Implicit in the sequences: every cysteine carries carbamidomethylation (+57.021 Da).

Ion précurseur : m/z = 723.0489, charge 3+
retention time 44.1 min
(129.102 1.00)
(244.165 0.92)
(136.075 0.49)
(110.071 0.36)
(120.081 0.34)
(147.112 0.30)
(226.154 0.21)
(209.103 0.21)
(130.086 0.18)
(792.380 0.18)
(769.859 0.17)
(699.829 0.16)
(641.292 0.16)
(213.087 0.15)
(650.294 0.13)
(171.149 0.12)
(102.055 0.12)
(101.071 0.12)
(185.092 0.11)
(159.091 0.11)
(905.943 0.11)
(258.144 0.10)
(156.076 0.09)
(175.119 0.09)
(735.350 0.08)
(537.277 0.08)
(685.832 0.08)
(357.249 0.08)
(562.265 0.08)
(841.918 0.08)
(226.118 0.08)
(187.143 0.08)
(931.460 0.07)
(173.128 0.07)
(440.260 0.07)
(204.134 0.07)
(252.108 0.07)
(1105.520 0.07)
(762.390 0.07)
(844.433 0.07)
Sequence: VVNHSPQPQNVVFDVQIPK with a sodium ion in place of a proton (+21.982 Da) (unlocalised)
Match probability: 0.40
Observed mass: 2166.125 Da
Fragment ions:
y1 147.11
y2 244.17
y3 357.25
b5 537.28
b7 762.39
b14++ 792.38
b15++ 841.92
b16++ 905.94
y1-H2O 129.10
y1-NH3 130.09
y2-H2O 226.15
a2 171.15
Imm-Q 101.07
Imm-H 110.07
Imm-F 120.08

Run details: Digestion was done with trypsin. Mass spectrometer used: Q Exactive HF-X.